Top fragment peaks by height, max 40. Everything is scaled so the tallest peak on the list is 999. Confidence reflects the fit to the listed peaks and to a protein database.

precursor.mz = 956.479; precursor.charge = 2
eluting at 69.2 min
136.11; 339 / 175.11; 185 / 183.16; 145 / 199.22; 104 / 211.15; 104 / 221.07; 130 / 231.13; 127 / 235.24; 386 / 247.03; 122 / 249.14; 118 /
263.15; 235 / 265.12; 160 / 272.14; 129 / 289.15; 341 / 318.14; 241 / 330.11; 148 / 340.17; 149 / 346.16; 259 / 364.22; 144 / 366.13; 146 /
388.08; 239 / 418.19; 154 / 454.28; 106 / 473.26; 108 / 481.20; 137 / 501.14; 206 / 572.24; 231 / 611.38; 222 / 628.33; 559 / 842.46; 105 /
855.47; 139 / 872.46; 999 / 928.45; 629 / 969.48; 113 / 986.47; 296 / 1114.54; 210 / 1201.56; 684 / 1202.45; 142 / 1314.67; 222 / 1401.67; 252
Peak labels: {"y1": 175.11, "y2": 289.15, "y3": 418.19, "y5": 628.33, "y7": 872.46, "y8": 986.47, "y9": 1114.54, "y10": 1201.56, "y11": 1314.67, "y12": 1401.67, "b2": 263.15, "b3": 364.22, "y2-17": 272.14, "y5-17": 611.38, "y7-17": 855.47, "y8-17": 969.48, "b3-18": 346.16, "a2": 235.24, "imm Y": 136.11, "y10+i": 1202.45}
Assignment: VYTFSISQNPFPIENR [very high, 99%]
Chemical formula: C88H130N22O26; Monoisotopic mass: 1910.9527 Da; Bonds covered: 12 of 15; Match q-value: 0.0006; Organism: Homo sapiens; Order not fixed by the main ion series: V1-Y2, P10-F11, P12-I13

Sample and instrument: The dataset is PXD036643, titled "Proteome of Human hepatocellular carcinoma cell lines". Sample source (organism): Homo sapiens. enzyme=trypsin. Fragment spectra were generated by HCD and measured on Q Exactive HF. MS2 resolution: low (0.5 m/z tolerance).